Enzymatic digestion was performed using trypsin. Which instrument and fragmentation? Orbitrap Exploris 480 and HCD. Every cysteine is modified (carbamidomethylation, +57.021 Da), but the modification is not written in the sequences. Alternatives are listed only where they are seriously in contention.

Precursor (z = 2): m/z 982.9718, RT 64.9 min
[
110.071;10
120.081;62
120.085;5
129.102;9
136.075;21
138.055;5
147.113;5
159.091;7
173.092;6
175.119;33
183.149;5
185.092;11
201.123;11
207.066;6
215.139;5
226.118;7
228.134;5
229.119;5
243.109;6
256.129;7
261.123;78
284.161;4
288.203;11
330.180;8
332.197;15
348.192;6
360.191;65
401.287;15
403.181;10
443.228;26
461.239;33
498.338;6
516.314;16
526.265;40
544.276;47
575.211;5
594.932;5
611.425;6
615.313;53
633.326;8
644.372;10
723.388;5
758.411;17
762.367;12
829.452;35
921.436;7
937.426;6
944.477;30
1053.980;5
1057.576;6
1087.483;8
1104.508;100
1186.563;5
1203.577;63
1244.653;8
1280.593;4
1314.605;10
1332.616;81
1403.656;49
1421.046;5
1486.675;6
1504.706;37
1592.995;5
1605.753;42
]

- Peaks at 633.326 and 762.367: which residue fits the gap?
  Difference 129.041, in line with glutamate (E) (residue mass 129.043).

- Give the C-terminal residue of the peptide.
  The residue is arginine (R).

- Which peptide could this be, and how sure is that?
  [Acetyl]-AFVTTAEVCDANQDLIR
Confidence: 99%

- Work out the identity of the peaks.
  F immonium = 120.081, internal TA = 173.092, y1 = 175.119, internal VT = 201.123, internal EV = 229.119, b2-H2O = 243.109, b2 = 261.123, y2 = 288.203, internal FVT-H2O = 330.180, a3 = 332.197, internal FVT = 348.192, b3 = 360.191, y3 = 401.287, internal TTAE = 403.181, b4-H2O = 443.228, b4 = 461.239, y4 = 516.314, b5-H2O = 544.276, b6-H2O = 615.313, b6 = 633.326, y5 = 644.372, y6 = 758.411, b7 = 762.367, y7 = 829.452, y8 = 944.477, y9-NH3 = 1087.483, y9 = 1104.508, y10 = 1203.577, y11-H2O = 1314.605, y11 = 1332.616, y12 = 1403.656, y13 = 1504.706, y14 = 1605.753

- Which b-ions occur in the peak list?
  b2, b3, b4, b6 and b7.

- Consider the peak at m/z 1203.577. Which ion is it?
  The m/z 1203.577 peak is y10, meaning the last 10 residues (VCDANQDLIR), charge 1+.

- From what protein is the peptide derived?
  4-hydroxy-4-methyl-2-oxoglutarate aldolase (HID58_050769, A0ABQ8A8I0, Brassica napus), residues 530 to 546; number of other genes with the same peptide: 10.

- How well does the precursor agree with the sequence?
  Referenced to the computed m/z of 982.9727, the error is -1.0 ppm.